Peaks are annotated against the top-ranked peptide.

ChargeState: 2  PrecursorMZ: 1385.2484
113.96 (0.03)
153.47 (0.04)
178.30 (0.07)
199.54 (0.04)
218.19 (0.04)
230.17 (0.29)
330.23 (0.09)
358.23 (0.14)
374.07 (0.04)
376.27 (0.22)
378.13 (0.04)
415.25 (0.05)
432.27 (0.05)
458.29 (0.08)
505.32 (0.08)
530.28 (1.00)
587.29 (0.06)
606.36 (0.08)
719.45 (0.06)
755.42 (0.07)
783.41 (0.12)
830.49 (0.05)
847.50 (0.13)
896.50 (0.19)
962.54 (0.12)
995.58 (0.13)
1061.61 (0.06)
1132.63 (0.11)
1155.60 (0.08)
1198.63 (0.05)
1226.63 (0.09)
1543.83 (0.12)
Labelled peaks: 530.28 (b_3) | 230.17 (intact tag) | 376.27 (y_1) | 896.50 (b_7) | 358.23 (b_1) | 847.50 (y_5) | 995.58 (b_8) | 783.41 (b_6) | 1543.83 (y_12) | 962.54 (y_6) | 1132.63 (y_8) | 330.23 (a_1) | 1226.63 (b_10) | 606.36 (y_3) | 1155.60 (b_9) | 505.32 (y_2) | 755.42 (a_6) | 1061.61 (y_7) | 587.29 (b_4) | 719.45 (y_4) | 1198.63 (a_10) | 830.49 (y_5-NH3) | 415.25 (b_2)
Assignment: [TMT6plex]-QGN[Deamidated]GPVLVC[Carbamidomethyl]APSNIAVDQLTEK[TMT6plex], probability 0.99
Chemical formula: C114[13C]8H203N29[15N]2O39S; Precursor error: +1.4 ppm; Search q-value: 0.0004; Measured neutral mass: 2768.482 Da; Order not fixed by the main ion series: P5-V6, P11-I14

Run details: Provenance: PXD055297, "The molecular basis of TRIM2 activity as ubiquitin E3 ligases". Organisms in this study: Homo sapiens and Mus musculus. Sample conditions: method: TMT isobaric labelling, high pH reversed-phase fractionation, nanoLC-MS/MS DDA; fraction: fraction 11. Proteins were cut into peptides with trypsin. The data were collected using HCD fragmentation.